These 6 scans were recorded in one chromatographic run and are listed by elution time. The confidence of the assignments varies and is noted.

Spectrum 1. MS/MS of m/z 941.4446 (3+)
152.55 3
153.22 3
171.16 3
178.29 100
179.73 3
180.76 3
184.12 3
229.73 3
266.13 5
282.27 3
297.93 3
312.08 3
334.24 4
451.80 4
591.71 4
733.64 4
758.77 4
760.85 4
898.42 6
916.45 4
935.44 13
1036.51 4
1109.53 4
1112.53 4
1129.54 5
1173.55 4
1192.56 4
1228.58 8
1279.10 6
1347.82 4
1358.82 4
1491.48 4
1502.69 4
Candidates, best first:
* AGHTAQVNWFHAAEN(deam)GDVHAFADEVK: 35%
* AGHTAQVNWFHAAENGDVHAFADEVK picked at isotope +1: 20%
* another sequence or form: 45%
Deamidation and a 13C precursor both add about 1 Da.
Assigned peaks, assuming the first: 266.13 = b_3; 760.85 = b_14²⁺; 916.45 = y_8; 935.44 = prec-H2O³⁺; 1112.53 = b_10; 1228.58 = y_22²⁺; 1279.10 = y_23²⁺; 1502.69 = y_14

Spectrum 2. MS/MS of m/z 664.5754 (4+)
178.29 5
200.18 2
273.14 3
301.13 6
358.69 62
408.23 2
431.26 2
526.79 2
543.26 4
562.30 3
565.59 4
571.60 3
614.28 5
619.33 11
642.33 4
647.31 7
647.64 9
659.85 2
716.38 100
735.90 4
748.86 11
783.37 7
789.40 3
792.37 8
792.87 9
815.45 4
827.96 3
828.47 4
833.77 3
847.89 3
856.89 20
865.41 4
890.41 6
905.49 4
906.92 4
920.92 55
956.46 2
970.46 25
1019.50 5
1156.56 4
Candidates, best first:
* HYEIVFMVHPDQSEQVPGMIE(me)R: 85%
* another sequence or form: 15%
Precursor error: +3.9 ppm
Assigned peaks: 273.14 = a_2; 301.13 = b_2; 358.69 = y_6²⁺; 408.23 = y_7²⁺; 431.26 = y_3; 543.26 = b_4; 562.30 = y_4; 571.60 = b_14³⁺; 614.28 = b_15³⁺; 619.33 = y_5; 642.33 = b_5; 647.31 = b_16³⁺; 647.64 = b_16³⁺+i; 716.38 = y_6; 748.86 = b_12²⁺; 783.37 = b_13-H2O²⁺; 789.40 = b_6; 792.37 = b_13²⁺; 792.87 = b_13²⁺+i; 815.45 = y_7; 847.89 = b_14-H2O²⁺; 856.89 = b_14²⁺; 920.92 = b_15²⁺; 970.46 = b_16²⁺; 1019.50 = b_8; 1156.56 = b_9

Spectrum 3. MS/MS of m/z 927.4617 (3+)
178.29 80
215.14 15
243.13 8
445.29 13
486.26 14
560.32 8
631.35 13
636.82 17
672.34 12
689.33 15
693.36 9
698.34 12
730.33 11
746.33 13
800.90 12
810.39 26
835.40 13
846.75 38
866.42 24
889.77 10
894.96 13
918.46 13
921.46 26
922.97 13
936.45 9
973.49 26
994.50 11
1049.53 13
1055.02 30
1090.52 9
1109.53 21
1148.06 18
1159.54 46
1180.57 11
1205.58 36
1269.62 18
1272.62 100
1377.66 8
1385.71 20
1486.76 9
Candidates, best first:
* IEKDWYTLMNTIIN(-nh3)GSASEADAARK: 70%
* another sequence or form: 30%
Assigned peaks: 215.14 = a_2; 243.13 = b_2; 445.29 = y_4; 486.26 = b_4; 560.32 = y_5; 631.35 = y_6; 636.82 = y_13²⁺; 672.34 = b_5; 689.33 = b_11-H2O²⁺; 693.36 = y_14²⁺; 698.34 = b_11²⁺; 800.90 = y_16²⁺; 835.40 = b_6; 846.75 = y_23³⁺; 866.42 = y_17²⁺; 889.77 = y_24³⁺; 918.46 = y_9; 921.46 = prec-H2O³⁺; 922.97 = y_18²⁺; 936.45 = b_7; 973.49 = y_19²⁺; 1049.53 = b_8; 1055.02 = y_20²⁺; 1148.06 = y_21²⁺; 1159.54 = y_12; 1180.57 = b_9; 1205.58 = y_22²⁺; 1269.62 = y_23²⁺; 1272.62 = y_13; 1377.66 = b_11-H2O; 1385.71 = y_14; 1486.76 = y_15

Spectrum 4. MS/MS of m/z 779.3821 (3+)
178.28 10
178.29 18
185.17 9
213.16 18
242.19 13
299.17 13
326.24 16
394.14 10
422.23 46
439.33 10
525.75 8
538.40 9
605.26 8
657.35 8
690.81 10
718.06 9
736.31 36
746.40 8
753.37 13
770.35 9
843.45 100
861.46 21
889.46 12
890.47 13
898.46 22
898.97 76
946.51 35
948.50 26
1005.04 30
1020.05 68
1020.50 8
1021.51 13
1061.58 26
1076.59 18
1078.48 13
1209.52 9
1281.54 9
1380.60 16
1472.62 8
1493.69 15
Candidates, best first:
* GFMEVETPMMQVIPGGAAARPF: 60%
* another sequence or form: 40%
Assigned peaks: 422.23 = y_9²⁺; 746.40 = y_8; 843.45 = y_9; 1281.54 = b_11; 1380.60 = b_12; 1493.69 = b_13

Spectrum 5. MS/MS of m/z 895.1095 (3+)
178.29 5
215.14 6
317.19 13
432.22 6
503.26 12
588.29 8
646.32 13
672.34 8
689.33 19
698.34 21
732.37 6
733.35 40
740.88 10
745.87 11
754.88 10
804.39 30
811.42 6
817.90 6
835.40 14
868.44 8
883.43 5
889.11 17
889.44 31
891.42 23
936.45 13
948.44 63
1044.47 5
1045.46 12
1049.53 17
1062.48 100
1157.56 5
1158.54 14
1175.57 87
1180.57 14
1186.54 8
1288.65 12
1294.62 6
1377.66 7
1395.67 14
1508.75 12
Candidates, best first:
* IEKDWYTLMNTIINGSASE(me)ADAAR: 90%
Precursor error: +4.0 ppm
Assigned peaks: 215.14 = a_2; 317.19 = y_3; 432.22 = y_4; 503.26 = y_5; 588.29 = y_12²⁺; 646.32 = y_6; 672.34 = b_5; 689.33 = b_11-H2O²⁺; 698.34 = b_11²⁺; 733.35 = y_7; 745.87 = b_12-H2O²⁺; 754.88 = b_12²⁺; 804.39 = y_8; 811.42 = b_13²⁺; 817.90 = y_16²⁺; 835.40 = b_6; 868.44 = b_14²⁺; 889.11 = prec-H2O³⁺; 889.44 = prec-NH3³⁺; 891.42 = y_9; 936.45 = b_7; 948.44 = y_10; 1044.47 = y_11-H2O; 1045.46 = y_11-NH3; 1049.53 = b_8; 1062.48 = y_11; 1157.56 = y_12-H2O; 1158.54 = y_12-NH3; 1175.57 = y_12; 1180.57 = b_9; 1288.65 = y_13; 1294.62 = b_10; 1377.66 = b_11-H2O; 1395.67 = b_11; 1508.75 = b_12

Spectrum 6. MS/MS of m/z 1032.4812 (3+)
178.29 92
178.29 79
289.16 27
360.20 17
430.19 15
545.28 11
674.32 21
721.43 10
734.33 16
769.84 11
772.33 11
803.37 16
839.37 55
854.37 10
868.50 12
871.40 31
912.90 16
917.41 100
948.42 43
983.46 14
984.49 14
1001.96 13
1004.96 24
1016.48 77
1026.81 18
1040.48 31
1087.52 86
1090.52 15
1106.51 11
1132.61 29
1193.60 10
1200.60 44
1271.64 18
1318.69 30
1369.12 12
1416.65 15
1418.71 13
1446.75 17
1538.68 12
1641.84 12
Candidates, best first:
* LSNDPMNVIDW(diox)VNM(ox)FALAVNEENAAGGR: 85%
* another sequence or form: 15%
Precursor error: +3.0 ppm
Assigned peaks: 289.16 = y_3; 360.20 = y_4; 430.19 = b_4; 545.28 = y_6; 674.32 = y_7; 772.33 = b_7; 803.37 = y_8; 854.37 = b_8-NH3; 871.40 = b_8; 917.41 = y_9; 984.49 = b_9; 1016.48 = y_10; 1026.81 = prec-NH3³⁺; 1087.52 = y_11; 1200.60 = y_12; 1271.64 = y_13; 1416.65 = b_12; 1418.71 = y_14

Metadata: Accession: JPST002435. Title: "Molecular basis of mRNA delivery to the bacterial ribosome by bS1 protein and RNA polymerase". The sample was obtained from Escherichia coli. enzyme=trypsin. Data were collected with HCD fragmentation on Orbitrap Fusion Lumos.